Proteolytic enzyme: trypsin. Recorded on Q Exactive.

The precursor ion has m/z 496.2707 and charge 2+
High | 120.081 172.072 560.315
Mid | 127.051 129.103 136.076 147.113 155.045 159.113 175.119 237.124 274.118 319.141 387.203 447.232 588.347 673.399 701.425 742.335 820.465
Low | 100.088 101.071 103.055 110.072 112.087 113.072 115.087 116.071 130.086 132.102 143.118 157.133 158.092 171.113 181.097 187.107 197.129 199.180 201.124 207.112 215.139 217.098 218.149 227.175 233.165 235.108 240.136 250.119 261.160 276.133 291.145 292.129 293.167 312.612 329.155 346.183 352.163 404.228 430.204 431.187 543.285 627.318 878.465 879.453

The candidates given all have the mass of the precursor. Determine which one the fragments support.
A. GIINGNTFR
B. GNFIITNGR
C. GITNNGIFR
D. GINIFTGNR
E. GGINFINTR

The peptide is GNFIITNGR (B). b and y ions matched to peaks: 2 for A, 8 for B, 2 for C, 4 for D and 1 for E.

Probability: 0.99
Annotation: 560.315 -> y(5)+, 120.081 -> F immonium, 172.072 -> b(2)+, 673.399 -> y(6)+, 447.232 -> y(4)+, 319.141 -> b(3)+, 820.465 -> y(7)+, 155.045 -> b(2)-NH3+, 175.119 -> y(1)+, 233.165 -> int(FI-CO), 158.092 -> y(1)-NH3+, 346.183 -> y(3)+, 291.145 -> a(3)+, 329.155 -> y(3)-NH3+, 430.204 -> y(4)-NH3+, 112.087 -> R-NH3 immonium, 543.285 -> y(5)-NH3+, 197.129 -> int(IT-H2O), 227.175 -> int(II), 261.160 -> int(FI), 215.139 -> int(IT), 199.180 -> int(II-CO)